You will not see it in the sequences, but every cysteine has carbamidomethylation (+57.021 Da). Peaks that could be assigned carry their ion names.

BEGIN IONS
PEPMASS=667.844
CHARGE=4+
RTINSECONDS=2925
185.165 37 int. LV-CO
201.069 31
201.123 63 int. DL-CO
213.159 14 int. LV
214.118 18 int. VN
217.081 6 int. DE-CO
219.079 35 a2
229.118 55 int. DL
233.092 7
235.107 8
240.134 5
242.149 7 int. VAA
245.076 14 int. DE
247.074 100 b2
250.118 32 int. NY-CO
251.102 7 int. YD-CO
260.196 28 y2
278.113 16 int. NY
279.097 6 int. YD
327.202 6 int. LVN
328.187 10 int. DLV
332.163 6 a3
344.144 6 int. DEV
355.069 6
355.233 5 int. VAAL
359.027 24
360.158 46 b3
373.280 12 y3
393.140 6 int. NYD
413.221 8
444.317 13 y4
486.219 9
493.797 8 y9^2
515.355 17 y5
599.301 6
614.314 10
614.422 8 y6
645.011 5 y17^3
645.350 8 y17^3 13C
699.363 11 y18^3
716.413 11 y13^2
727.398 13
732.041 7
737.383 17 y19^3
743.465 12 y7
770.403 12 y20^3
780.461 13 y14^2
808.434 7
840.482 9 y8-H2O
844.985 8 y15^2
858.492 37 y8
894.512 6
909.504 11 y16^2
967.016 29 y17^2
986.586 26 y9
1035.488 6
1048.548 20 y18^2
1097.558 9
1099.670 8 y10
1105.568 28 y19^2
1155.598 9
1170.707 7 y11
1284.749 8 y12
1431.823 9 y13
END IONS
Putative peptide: MDLVNYDEEKFNALKDEVAALIK
P(correct): 99%
Alternative assignments: none
Mods: none | Formula: C119H190N28O39S | Intensity explained: 84% | From protein: Elongation factor 1-alpha (tuf, O27132) | Location: 138-160

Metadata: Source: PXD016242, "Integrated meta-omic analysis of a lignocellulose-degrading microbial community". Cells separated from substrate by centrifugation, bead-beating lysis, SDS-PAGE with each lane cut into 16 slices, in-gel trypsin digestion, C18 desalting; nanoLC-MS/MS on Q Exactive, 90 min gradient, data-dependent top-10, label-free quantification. The sample: organism: SEM1b microbial consortium (Ruminiclostridium thermocellum, Coprothermobacter proteolyticus, Methanothermobacter thermautotrophicus and others); material: cells from culture; medium: spruce cellulose medium; time: 18 h. Protease: trypsin. Which instrument and fragmentation? Q Exactive and HCD.